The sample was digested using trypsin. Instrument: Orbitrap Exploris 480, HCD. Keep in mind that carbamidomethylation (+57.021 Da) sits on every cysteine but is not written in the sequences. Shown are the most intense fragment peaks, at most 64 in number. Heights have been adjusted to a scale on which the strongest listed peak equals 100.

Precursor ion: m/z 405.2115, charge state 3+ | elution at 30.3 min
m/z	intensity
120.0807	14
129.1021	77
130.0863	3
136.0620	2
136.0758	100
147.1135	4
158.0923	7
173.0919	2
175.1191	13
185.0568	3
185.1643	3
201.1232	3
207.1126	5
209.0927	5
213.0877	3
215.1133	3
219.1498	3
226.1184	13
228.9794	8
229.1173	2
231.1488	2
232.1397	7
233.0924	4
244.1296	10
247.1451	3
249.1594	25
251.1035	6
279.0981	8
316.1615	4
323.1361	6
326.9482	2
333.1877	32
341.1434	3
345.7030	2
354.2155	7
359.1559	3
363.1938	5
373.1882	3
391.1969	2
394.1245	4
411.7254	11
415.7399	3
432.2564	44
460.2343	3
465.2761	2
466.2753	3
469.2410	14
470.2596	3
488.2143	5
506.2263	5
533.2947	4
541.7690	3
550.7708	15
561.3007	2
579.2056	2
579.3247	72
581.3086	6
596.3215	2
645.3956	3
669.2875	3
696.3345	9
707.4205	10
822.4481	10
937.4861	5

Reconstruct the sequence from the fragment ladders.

Precursor: m/z 405.2115; charge: 3+; neutral mass: 1212.613 Da.

The y series is read from the C-terminus and starts from water plus a proton (19.018):
y1 175.1191: +156.1013 = R
y2 232.1397: +57.0206 = G
y3 333.1877: +101.0480 = T
y4 432.2564: +99.0687 = V
y5 579.3247: +147.0683 = F
y6 707.4205: +128.0958 = K
y7 822.4481: +115.0276 = D
Remaining mass between the last y ion and MH+: 391.17 = an unread stretch

Combined: {391.17}DKFVTGR. These steps give only the mass of each gap.

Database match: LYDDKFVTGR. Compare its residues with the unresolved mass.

391.17 = LYD (calculated 391.174)
Whole peptide: calculated 1212.614 Da, measured 1212.613.

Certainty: 98%
Fragment ions: imm F (120.0807), imm Y (136.0758), y1-NH3 (158.0923), y1 (175.1191), int. VT (201.1232), y2-NH3 (215.1133), int. FV-CO (219.1498), y2 (232.1397), int. DK (244.1296), int. FV (247.1451), a2 (249.1594), int. YD-CO (251.1035), int. YD (279.0981), y3-NH3 (316.1615), y3 (333.1877), y6-NH3^2+ (345.7030), y6^2+ (354.2155), int. DDK (359.1559), int. DKF (391.1969), int. YDD (394.1245), y7^2+ (411.7254), y4 (432.2564), y8-H2O^2+ (460.2343), y8^2+ (469.2410), int. DDKF (506.2263), y9-H2O^2+ (541.7690), y9^2+ (550.7708), y5 (579.3247), y6 (707.4205), y7 (822.4481)